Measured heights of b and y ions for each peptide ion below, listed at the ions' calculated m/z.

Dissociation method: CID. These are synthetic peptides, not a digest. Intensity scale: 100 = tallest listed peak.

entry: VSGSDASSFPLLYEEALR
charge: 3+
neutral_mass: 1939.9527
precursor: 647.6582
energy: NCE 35
peak_mz: [1161.58,1103.61,1048.49,1006.56,893.47,877.93,849.42,838.36,805.91,780.39,691.29,669.36,625.84,617.33,604.26,552.31,517.23,488.28,447.24,446.19,390.70,359.24,288.20]
I: [7,10,17,3,23,10,10,23,3,100,7,3,23,53,17,50,3,27,17,3,23,20,20]
label: ["b12","y9","b11","y8","y7","y16²⁺","y15²⁺","b9","y14²⁺","y6","b8","y11²⁺","y10²⁺","y5","b7","y9²⁺","b6","y4","y7²⁺","b5","y6²⁺","y3","y2"]

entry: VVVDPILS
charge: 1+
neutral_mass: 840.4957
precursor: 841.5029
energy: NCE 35
peak_mz: [736.46,643.37,623.38,544.30,510.29,429.27,413.24]
I: [100,5,24,9,3,22,3]
label: ["b7","y6","b6","y5","b5","y4","b4"]

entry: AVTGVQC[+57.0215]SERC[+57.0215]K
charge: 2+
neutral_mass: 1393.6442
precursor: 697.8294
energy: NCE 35
peak_mz: [1248.55,1224.55,1123.50,1088.52,1066.48,967.41,932.41,839.35,716.34,679.32,662.31,624.78,612.78,592.29,562.25,556.31,533.74,484.21,463.24,428.25,329.18,307.14,272.16]
I: [13,11,13,9,6,43,6,36,2,79,23,19,100,13,26,4,9,4,19,11,11,6,13]
label: ["b11","y10","y9","b10","y8","y7","b9","y6","b7","y5","y11²⁺","b11²⁺","y10²⁺","y4","y9²⁺","b6","y8²⁺","y7²⁺","y3","b5","b4","y2","b3"]

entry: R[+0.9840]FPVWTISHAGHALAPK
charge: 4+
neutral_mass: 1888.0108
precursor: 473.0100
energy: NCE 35
peak_mz: [695.85,694.88,687.36,601.84,581.64,577.98,551.31,528.96,496.61,494.77,464.24,463.59,451.25,402.21,367.88,305.16]
I: [2,6,1,5,1,16,4,100,2,4,23,4,2,4,1,2]
label: ["b12²⁺","y13²⁺","b5","y12²⁺","b16³⁺","y16³⁺","y11²⁺","y15³⁺","y14³⁺","b8²⁺","b12³⁺","y13³⁺","b7²⁺","b3","y11³⁺","b2"]

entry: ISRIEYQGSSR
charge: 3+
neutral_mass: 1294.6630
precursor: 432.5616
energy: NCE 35
peak_mz: [762.41,697.33,599.35,591.80,548.28,534.26,517.77,474.25,470.31,445.74,413.69,406.20,381.71,357.22,349.18,300.18,267.64,262.15,201.12,175.12,136.07]
I: [9,3,19,28,15,15,9,3,4,26,3,100,15,3,20,5,6,3,2,2,4]
label: ["b6","y6","b5","y10²⁺","y9²⁺","y5","b9²⁺","b8²⁺","b4","b7²⁺","y7²⁺","y4","b6²⁺","b3","y3","b5²⁺","y5²⁺","y2","b2","y1","imm. Y"]

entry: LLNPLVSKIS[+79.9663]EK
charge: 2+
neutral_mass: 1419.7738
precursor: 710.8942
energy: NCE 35
peak_mz: [1274.68,1194.61,1145.63,1080.57,983.52,978.63,870.43,865.55,771.36,737.46,684.33,654.35,650.42,637.84,597.81,573.32,556.24,551.36,540.79,492.26,489.82,443.15,438.27,433.28,341.22,276.16,227.18]
I: [9,5,5,87,21,22,15,8,45,11,25,92,23,18,100,6,11,8,33,25,1,21,8,5,28,7,12]
label: ["b11","y10","b10","y9","y8","b9","y7","b8","y6","b7","y5","y11²⁺","b6","b11²⁺","y10²⁺","b10²⁺","y4","b5","y9²⁺","y8²⁺","b9²⁺","y3","b4","b8²⁺","b3","y2","b2"]

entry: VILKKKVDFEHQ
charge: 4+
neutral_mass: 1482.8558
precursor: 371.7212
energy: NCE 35
peak_mz: [636.36,600.87,579.82,560.25,515.77,462.82,451.72,446.60,424.58,413.18,386.88,357.90,355.77,344.18,308.88,284.14,280.63,213.16,147.08]
I: [1,3,4,4,3,100,1,21,75,6,1,9,2,1,12,2,1,4,4]
label: ["y10²⁺","b10²⁺","y9²⁺","y4","y8²⁺","b8²⁺","y7²⁺","b11³⁺","y10³⁺","y3","y9³⁺","b9³⁺","b6²⁺","y8³⁺","b8³⁺","y2","y4²⁺","b2","y1"]

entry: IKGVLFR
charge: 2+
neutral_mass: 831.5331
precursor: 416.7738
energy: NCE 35
peak_mz: [719.46,658.43,591.36,534.34,511.36,435.27,398.28,360.23,322.19,299.21,242.19,175.12]
I: [3,1,100,4,3,9,7,24,3,1,16,8]
label: ["y6","b6","y5","y4","b5","y3","b4","y6²⁺","y2","b3","b2","y1"]

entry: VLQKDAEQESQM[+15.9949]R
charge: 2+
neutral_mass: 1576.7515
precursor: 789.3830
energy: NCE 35
peak_mz: [1403.65,1365.61,1256.61,1237.55,1128.55,1109.45,1041.52,994.43,923.39,912.48,794.35,739.85,702.33,683.31,666.29,655.38,619.28,584.34,555.23,537.24,469.31,456.74,450.21,341.22,322.15]
I: [5,7,6,36,6,100,23,63,38,13,20,21,2,26,42,15,29,35,6,44,7,2,8,14,4]
label: ["b12","y11","b11","y10","b10","y9","b9","y8","y7","b8","y6","y12²⁺","b12²⁺","y11²⁺","y5","b6","y10²⁺","b5","y9²⁺","y4","b4","b8²⁺","y3","b3","y2"]